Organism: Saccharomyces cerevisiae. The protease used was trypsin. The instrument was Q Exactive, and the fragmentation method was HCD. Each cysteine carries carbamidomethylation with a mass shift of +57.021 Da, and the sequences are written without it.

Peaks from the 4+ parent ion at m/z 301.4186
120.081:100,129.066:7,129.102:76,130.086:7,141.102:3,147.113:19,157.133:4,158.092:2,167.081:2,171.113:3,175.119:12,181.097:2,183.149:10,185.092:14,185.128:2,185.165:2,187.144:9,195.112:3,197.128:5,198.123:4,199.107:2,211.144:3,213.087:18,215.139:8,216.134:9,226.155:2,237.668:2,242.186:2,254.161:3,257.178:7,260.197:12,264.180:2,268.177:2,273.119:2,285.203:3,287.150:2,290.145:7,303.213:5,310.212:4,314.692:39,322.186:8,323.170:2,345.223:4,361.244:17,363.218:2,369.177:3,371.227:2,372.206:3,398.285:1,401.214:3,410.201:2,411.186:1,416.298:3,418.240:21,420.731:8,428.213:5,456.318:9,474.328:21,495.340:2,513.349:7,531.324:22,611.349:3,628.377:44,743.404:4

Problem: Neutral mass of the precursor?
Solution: 1201.645 Da, i.e. (m/z − 1.00728) × 4.

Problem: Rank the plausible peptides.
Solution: FSKPDPLKRD
P(correct): 99%
Runners-up: -

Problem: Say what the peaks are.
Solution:
290.145 y2
418.240 y3
531.324 y4
628.377 y5
314.692 y5 2+
743.404 y6
372.206 y6 2+
420.731 y7 2+
273.119 y2-NH3
401.214 y3-NH3
611.349 y5-NH3
183.149 internal-PL-CO
185.092 internal-PD-CO
198.123 internal-SK-H2O
211.144 internal-PL
213.087 internal-PD
216.134 internal-SK
226.155 internal-KP
242.186 internal-LK
285.203 internal-KR
398.285 internal-LKR
428.213 internal-SKPD
495.340 internal-PLKR
120.081 imm(F)

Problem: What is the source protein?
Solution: Phosphatidylinositol-3-phosphatase SAC1 (SAC1, P32368), residues 614 to 623.